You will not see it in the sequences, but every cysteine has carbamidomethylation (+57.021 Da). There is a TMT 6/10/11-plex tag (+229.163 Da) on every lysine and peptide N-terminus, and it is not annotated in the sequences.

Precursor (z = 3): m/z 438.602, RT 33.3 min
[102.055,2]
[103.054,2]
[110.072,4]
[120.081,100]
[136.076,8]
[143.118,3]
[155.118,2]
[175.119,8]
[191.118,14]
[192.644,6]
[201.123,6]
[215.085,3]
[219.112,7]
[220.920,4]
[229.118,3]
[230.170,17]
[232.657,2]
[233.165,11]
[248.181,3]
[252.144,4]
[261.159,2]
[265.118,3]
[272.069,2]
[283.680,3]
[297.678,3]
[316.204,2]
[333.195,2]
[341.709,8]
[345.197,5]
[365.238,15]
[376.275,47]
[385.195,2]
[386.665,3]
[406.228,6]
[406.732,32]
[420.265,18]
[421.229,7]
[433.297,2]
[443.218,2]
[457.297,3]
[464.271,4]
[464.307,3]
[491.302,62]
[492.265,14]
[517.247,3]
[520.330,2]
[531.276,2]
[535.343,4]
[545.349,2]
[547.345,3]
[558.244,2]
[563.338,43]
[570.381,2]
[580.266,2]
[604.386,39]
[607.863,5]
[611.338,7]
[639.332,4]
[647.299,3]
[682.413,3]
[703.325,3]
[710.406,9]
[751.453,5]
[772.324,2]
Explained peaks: 120.081 -> F immonium | 491.302 -> y2 | 376.275 -> y1 | 563.338 -> b3 | 604.386 -> y3 | 230.170 -> cleaved tag | 191.118 -> AF-CO internal | 233.165 -> FL-CO internal | 710.406 -> b4 | 136.076 -> Y immonium | 219.112 -> AF internal | 201.123 -> LD-CO internal | 751.453 -> y4 | 535.343 -> a3 | 682.413 -> a4 | 229.118 -> LD internal | 464.307 -> a2 | 261.159 -> FL internal
Proposed peptides:
* VYAFLDK (90%)
Molecular formula: C58[13C]8H102N10[15N]2O15 | Calculated mass: 1312.7797 Da | Explained intensity: 63% | Protein: Glycine betaine ABC transporter substrate-binding protein (DQK91_03140, A0A6P1ZJF1) | Species: Oceanidesulfovibrio marinus | Order not fixed by the main ion series: V1-A3

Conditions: Sample source (organism): Oceanidesulfovibrio marinus. Experimental condition: run type: fraction series; strain: CS1; material: cells. Peptides were generated by digestion with trypsin. The instrument in this experiment was Q Exactive Plus; ions were fragmented by HCD.